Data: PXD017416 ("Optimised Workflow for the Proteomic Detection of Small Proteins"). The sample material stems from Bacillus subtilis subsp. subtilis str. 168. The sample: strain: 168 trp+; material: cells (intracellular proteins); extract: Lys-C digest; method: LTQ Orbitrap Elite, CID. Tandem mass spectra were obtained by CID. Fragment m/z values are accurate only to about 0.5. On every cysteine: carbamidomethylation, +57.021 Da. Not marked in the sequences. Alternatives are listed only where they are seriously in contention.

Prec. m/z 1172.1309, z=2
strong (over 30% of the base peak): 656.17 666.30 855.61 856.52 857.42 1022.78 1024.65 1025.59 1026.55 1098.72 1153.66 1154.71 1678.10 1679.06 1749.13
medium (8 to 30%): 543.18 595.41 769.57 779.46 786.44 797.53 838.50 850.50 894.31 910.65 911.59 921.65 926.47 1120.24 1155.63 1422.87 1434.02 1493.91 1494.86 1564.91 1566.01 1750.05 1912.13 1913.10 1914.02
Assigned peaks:
595.41  y5
666.30  y6
850.50  y8
921.65  y9
1022.78  y19++
797.53  b7
910.65  b8
1024.65  b9
1153.66  b10
1422.87  b13
1493.91  b14
1564.91  b15
1678.10  b16
1749.13  b17
1912.13  b18
769.57  a7
779.46  y7 or b7-H2O
1154.71  b10 iso1
1494.86  b14 iso1
1679.06  b16 iso1
1750.05  b17 iso1
1913.10  b18 iso1
Ranked matches:
#1 GLEVERIINEPTAAALAYGLDK: 0.99
Modified residues: none; Theoretical neutral mass: 2342.2482 Da; Precursor error: -0.4 ppm; Explained intensity: 59%; Bond coverage: 11 of 21; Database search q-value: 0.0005; Protein: Chaperone protein DnaK (dnaK, P17820); Observed mass: 2342.247 Da; Residues the ladder does not order: G1-E3, V4-I7, P11-A13, G19-K22